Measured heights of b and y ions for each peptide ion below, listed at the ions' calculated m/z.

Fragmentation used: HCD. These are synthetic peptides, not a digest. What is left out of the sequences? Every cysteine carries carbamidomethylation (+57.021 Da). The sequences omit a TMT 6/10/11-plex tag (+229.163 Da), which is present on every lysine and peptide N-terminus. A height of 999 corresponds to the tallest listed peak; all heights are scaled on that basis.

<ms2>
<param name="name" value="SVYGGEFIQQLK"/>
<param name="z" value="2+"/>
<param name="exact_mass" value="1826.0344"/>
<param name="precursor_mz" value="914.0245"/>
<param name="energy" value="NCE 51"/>
<mz>317.202 376.276 416.271 489.360 579.334 617.418 636.355 693.377 822.419 969.488</mz>
<y>999 180 390 60 170 20 170 210 300 50</y>
<ion>"b1" "y1" "b2" "y2" "b3" "y3" "b4" "b5" "b6" "b7"</ion>
</ms2>

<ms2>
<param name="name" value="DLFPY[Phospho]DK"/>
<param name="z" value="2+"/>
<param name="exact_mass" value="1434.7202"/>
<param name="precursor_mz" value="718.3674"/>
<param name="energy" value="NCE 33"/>
<mz>345.197 376.276 416.196 458.281 489.730 491.303 605.350 702.402 734.332 831.385 945.432 978.453 1060.459 1091.538</mz>
<y>689 749 80 719 30 60 999 20 30 789 10 240 140 110</y>
<ion>"b1" "y1" "y4^2" "b2" "y5^2" "y2" "b3" "b4" "y3" "y4" "b5" "y5" "b6" "y6"</ion>
</ms2>

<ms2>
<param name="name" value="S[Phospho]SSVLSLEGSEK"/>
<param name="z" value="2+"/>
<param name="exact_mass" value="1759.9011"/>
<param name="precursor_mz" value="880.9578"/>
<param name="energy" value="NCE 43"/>
<mz>376.276 397.169 505.318 592.350 649.372 778.414 891.498 978.531 1091.615</mz>
<y>999 250 290 220 500 230 120 180 90</y>
<ion>"y1" "b1" "y2" "y3" "y4" "y5" "y6" "y7" "y8"</ion>
</ms2>

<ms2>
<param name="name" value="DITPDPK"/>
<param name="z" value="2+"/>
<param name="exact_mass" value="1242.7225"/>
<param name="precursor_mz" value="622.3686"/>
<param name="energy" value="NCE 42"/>
<mz>345.197 376.276 458.281 473.328 559.329 588.355 685.408 771.409 786.456</mz>
<y>420 90 170 999 160 10 50 200 10</y>
<ion>"b1" "y1" "b2" "y2" "b3" "y3" "y4" "b5" "y5"</ion>
</ms2>

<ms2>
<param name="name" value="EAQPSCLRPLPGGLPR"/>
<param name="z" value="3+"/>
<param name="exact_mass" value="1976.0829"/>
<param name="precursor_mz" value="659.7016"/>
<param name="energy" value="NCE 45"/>
<mz>175.119 272.172 298.679 359.213 385.256 430.250 442.277 499.299 538.340 558.308 586.308 596.352 618.356 655.361 709.436 710.398 742.393 768.414 774.427 796.924 806.488 809.946 902.424 1015.508</mz>
<y>470 270 50 450 30 480 40 110 30 999 70 509 20 30 70 90 150 40 30 140 829 90 110 50</y>
<ion>"y1" "y2" "y6^2" "b1" "y3" "b2" "y4" "y5" "y10^2" "b3" "b8^2" "y6" "y11^2" "b4" "y7" "y13^2" "b5" "b12^2" "y14^2" "b13^2" "y8" "y15^2" "b6" "b7"</ion>
</ms2>

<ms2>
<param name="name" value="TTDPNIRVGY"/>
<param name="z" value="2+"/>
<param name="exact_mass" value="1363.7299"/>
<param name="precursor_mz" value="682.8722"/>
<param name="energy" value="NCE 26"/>
<mz>331.218 432.266 514.290 547.292 563.825 592.335 607.356 758.388 818.452 871.472 933.479 1034.526</mz>
<y>20 10 50 799 10 10 10 50 999 20 10 50</y>
<ion>"b1" "b2" "b7^2" "b3" "b8^2" "b9^2" "y5" "b5" "y7" "b6" "y8" "y9"</ion>
</ms2>

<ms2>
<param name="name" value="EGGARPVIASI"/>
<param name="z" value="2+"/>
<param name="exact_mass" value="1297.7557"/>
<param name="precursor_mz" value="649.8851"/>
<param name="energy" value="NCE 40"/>
<mz>132.102 219.134 290.171 350.701 359.213 399.227 416.234 448.761 473.256 505.303 540.822 544.293 584.338 599.376 700.394 883.536 896.515 940.557 1009.599 1080.636</mz>
<y>307 922 154 768 692 154 230 538 384 615 845 615 768 230 230 77 154 999 154 77</y>
<ion>"y1" "y2" "y3" "b5^2" "b1" "b6^2" "b2" "b7^2" "b3" "b8^2" "b9^2" "b4" "b10^2" "y6" "b5" "y9" "b7" "y10" "b8" "b9"</ion>
</ms2>

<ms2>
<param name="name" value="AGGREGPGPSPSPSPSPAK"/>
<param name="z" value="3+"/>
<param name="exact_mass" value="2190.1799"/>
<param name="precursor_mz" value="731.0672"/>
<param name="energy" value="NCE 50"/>
<mz>272.686 286.179 301.207 316.202 350.701 358.229 364.729 376.276 415.250 427.738 447.313 456.248 504.775 544.366 548.291 571.351 596.817 631.398 688.860 700.394 728.450 732.376 757.415 810.925 815.482 854.468 911.490 999.567 1008.542 1095.574 1192.627 1279.659 1463.744 1620.843</mz>
<y>270 100 280 30 30 140 10 849 170 20 470 110 40 999 80 110 20 280 10 60 250 30 60 10 80 30 90 10 20 60 20 30 10 20</y>
<ion>"y3^2" "b4^2" "b1" "y4^2" "b5^2" "b2" "y5^2" "y1" "b3" "b7^2" "y2" "b8^2" "b9^2" "y3" "b10^2" "b4" "b11^2" "y4" "b13^2" "b5" "y5" "b14^2" "b6" "y15^2" "y6" "b7" "b8" "y8" "b9" "b10" "b11" "b12" "b14" "y15"</ion>
</ms2>

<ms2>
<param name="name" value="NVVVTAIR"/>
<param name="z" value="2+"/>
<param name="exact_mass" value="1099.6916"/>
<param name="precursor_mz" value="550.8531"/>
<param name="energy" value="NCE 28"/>
<mz>175.119 288.203 344.213 359.240 443.282 460.288 559.356 641.418 658.425 742.466 757.493 813.503 926.587</mz>
<y>999 40 290 40 210 40 80 180 170 110 110 270 170</y>
<ion>"y1" "y2" "b1" "y3" "b2" "y4" "y5" "b4" "y6" "b5" "y7" "b6" "b7"</ion>
</ms2>

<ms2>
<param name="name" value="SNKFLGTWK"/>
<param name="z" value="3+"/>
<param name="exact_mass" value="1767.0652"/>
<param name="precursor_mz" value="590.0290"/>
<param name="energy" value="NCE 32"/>
<mz>317.202 376.276 394.755 431.245 468.289 524.831 553.342 562.355 603.866 663.403 669.421 696.906 720.424 726.442 833.508 980.577 1048.656 1105.677 1206.725</mz>
<y>140 438 386 88 841 999 333 403 456 245 158 245 946 263 298 228 53 70 53</y>
<ion>"b1" "y1" "b3^2" "b2" "b4^2" "b5^2" "b6^2" "y2" "b7^2" "y3" "y7^2" "b8^2" "y4" "y8^2" "y5" "y6" "b5" "b6" "b7"</ion>
</ms2>

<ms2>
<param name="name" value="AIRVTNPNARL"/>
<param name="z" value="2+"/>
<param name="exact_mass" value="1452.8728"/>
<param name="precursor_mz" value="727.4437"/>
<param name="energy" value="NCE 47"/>
<mz>132.102 288.203 301.207 385.758 414.291 442.779 491.306 520.802 548.327 570.336 583.846 661.896 669.461 684.379 770.509 785.426 884.552 1095.647</mz>
<y>50 130 999 50 480 190 260 60 380 170 120 70 30 70 100 100 290 80</y>
<ion>"y1" "y2" "b1" "b5^2" "b2" "b6^2" "b7^2" "y9^2" "b8^2" "y5" "b9^2" "b10^2" "b4" "y6" "b5" "y7" "b6" "b8"</ion>
</ms2>